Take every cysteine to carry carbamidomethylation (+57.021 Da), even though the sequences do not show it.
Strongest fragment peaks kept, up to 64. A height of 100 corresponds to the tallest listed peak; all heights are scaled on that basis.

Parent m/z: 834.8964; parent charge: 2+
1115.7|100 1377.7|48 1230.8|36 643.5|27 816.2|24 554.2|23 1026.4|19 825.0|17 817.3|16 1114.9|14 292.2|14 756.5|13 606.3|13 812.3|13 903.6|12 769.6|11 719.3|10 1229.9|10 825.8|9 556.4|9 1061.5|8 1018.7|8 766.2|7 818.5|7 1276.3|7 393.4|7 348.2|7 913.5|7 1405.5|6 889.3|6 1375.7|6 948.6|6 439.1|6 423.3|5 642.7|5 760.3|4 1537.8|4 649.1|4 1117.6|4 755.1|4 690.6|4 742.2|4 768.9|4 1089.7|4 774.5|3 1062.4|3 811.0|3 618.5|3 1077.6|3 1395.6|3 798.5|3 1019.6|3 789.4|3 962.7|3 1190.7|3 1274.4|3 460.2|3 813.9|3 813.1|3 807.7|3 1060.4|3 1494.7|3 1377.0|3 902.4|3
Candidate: MCFDPDFISYVLR(+6), almost certain
Modified residues: a heavy SILAC label on R13
Elemental formula: C70[13C]6H111N17O21S2
Explained intensity: 57%
From protein: Ubiquitin carboxyl-terminal hydrolase 3 (UBP3, Q01477)
Stretches of unproven order: L12-R13
Identified fragments:
  393.4 y3
  556.4 y4
  643.5 y5
  756.5 y6
  903.6 y7
  1018.7 y8
  1115.7 y9
  1230.8 y10
  1377.7 y11
  1537.8 y12
  769.6 y12++
  292.2 b2
  439.1 b3
  554.2 b4
  766.2 b6
  913.5 b7
  1026.4 b8
  1375.7 b11
  1019.6 y8 iso1

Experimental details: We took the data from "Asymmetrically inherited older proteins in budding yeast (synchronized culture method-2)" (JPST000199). Biological source: Saccharomyces cerevisiae. The study seeks yeast proteins whose older copies are preferentially retained by mother cells at division, which may contribute to replicative aging. Virgin G1 cells were grown through one synchronized cycle while newly synthesized proteins were labelled with stable-isotope amino acids; mother and daughter cells were then separated and their proteomes analysed in three datasets, each fractionated. Conditions of this sample: run type: fraction series; material: daughter cells; time: one synchronized cell cycle from virgin G1 cells; fraction: 3. The enzyme used for digestion was trypsin. Instrument of acquisition: LTQ Orbitrap. Fragment tolerance: 0.5 m/z.